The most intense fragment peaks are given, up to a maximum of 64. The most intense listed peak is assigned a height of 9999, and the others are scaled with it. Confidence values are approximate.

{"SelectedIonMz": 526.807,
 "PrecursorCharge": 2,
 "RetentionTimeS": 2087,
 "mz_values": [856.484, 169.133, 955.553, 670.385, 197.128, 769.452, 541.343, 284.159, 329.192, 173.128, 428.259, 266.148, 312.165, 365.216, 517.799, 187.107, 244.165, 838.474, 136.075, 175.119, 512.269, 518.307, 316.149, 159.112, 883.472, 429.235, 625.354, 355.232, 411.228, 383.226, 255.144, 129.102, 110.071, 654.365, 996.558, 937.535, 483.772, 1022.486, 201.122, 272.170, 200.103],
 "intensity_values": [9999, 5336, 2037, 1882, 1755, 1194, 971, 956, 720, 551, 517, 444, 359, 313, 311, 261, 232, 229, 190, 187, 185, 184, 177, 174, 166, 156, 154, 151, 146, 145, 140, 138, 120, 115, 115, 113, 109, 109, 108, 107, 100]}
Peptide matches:
1. PVSVELVGPR 0.99
Elemental formula: C47H81N13O14
Calculated mass: 1051.6026 Da
Explained intensity: 93%
Bond coverage: 9 of 9
Peak identities: y_1 175.12, y_2 272.17, y_3 329.19, y_4 428.26, y_5 541.34, y_6 670.39, y_7 769.45, y_8 856.48, y_9 955.55, b_2 197.13, b_3 284.16, b_4 383.23, b_5 512.27, b_6 625.35, y_2-NH3 255.14, y_3-NH3 312.17, y_4-NH3 411.23, y_8-H2O 838.47, y_9-H2O 937.54, b_3-H2O 266.15, b_4-H2O 365.22, a_2 169.13, a_4 355.23, prec-H2O(2+) 517.80, VS-CO internal 159.11, VS internal 187.11, SVE internal 316.15, SVEL internal 429.24

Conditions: Sample origin: Homo sapiens. Fragmentation: HCD.